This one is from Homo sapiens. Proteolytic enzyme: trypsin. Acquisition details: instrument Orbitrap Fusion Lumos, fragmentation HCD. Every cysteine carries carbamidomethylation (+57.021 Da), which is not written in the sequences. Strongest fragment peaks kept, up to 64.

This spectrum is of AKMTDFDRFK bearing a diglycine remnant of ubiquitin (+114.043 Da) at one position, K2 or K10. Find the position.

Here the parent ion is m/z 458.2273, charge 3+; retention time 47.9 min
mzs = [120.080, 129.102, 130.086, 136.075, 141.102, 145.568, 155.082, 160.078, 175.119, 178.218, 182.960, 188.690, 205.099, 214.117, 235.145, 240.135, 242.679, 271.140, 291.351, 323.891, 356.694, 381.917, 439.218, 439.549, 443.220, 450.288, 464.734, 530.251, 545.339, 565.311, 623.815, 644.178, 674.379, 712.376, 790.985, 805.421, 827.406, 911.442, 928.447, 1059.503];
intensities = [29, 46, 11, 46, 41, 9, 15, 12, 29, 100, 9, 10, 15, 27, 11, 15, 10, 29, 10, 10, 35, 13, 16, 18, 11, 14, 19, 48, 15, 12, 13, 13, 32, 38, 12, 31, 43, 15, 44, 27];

The site is K2: AK[+114.0429]MTDFDRFK. Ion evidence (y(8)++ at 530.251, y(6) at 827.406 and y(7) at 928.447) fits K2, not K10.

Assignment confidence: very high
Fragment assignments: 120.08 -> immonium F | 129.10 -> y(1)-H2O | 130.09 -> y(1)-NH3 | 356.69 -> y(5)++ | 450.29 -> y(3) | 464.73 -> y(7)++ | 530.25 -> y(8)++ | 565.31 -> y(4) | 712.38 -> y(5) | 827.41 -> y(6) | 911.44 -> y(7)-NH3 | 928.45 -> y(7) | 1059.50 -> y(8)